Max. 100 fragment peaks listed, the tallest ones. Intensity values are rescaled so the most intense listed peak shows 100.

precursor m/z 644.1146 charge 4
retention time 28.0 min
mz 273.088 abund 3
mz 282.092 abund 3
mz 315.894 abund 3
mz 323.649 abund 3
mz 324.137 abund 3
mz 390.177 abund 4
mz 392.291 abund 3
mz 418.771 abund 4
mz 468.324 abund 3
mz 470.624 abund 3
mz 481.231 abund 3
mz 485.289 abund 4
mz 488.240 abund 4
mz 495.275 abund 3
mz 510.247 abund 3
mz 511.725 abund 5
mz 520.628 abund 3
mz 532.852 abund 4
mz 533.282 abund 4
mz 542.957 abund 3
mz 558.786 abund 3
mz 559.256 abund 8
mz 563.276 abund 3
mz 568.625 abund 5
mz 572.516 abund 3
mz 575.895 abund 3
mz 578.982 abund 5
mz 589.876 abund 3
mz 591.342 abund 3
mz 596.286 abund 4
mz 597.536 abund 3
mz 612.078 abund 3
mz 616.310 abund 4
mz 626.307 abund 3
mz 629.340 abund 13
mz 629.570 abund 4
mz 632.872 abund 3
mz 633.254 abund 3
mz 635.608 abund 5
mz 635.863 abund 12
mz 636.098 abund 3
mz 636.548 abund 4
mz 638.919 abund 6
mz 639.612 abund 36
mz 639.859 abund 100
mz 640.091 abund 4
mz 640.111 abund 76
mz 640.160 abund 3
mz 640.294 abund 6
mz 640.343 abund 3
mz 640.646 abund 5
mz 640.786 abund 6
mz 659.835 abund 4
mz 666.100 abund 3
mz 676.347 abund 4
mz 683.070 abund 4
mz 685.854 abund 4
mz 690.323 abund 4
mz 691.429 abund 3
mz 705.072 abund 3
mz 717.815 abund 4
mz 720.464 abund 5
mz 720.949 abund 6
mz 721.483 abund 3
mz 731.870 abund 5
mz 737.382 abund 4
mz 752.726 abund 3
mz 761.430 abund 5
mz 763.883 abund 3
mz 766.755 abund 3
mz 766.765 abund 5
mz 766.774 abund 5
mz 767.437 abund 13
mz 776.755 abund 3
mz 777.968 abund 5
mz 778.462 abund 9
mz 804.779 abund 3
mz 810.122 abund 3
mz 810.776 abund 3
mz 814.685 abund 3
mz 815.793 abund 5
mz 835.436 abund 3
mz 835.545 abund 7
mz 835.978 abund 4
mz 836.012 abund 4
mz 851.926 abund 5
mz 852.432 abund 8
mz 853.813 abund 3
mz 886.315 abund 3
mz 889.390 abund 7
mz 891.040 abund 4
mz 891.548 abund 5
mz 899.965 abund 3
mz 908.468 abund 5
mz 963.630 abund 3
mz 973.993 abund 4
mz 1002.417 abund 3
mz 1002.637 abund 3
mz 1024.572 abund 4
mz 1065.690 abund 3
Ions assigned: 835.55 = y7; 963.63 = y8; 532.85 = y9++; 638.92 = y11++; 720.46 = y12++; 777.97 = y13++; 891.04 = y15++; 683.07 = y17+++; 766.77 = y20+++; 815.79 = y21+++; 390.18 = b4; 510.25 = b9++; 323.65 = b6-H2O++; 324.14 = b6-NH3++; 889.39 = b8-NH3; 559.26 = b10-NH3++; 640.29 = b11-H2O++; 640.79 = b11-NH3++; 690.32 = b12-NH3++; 639.61 = precursor-H2O++++; 639.86 = precursor-NH3++++; 640.11 = precursor-NH3++++ isotope; 891.55 = y15++ isotope
Proposed sequence: QFGGHHELIDYVITKGKVIYKK - 99%
Elemental formula: C121H189N31O31 | Calculated monoisotopic mass: 2572.4166 Da | Mass error: +4.9 ppm | Bonds covered: 11 of 21 | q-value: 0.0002 | Protein match: Probable imidazolonepropionase (Amdhd1, Q9DBA8) | Protein positions: 405-426 | Order not fixed by the main ion series: H6-E7, V12-I13, G16-K22

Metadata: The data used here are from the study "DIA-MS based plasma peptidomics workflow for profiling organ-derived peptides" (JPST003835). Biological source: Mus musculus. Sample details: material: liver; extract: endogenous peptide extract. The peptides were measured without protease digestion. The instrument was timsTOF HT.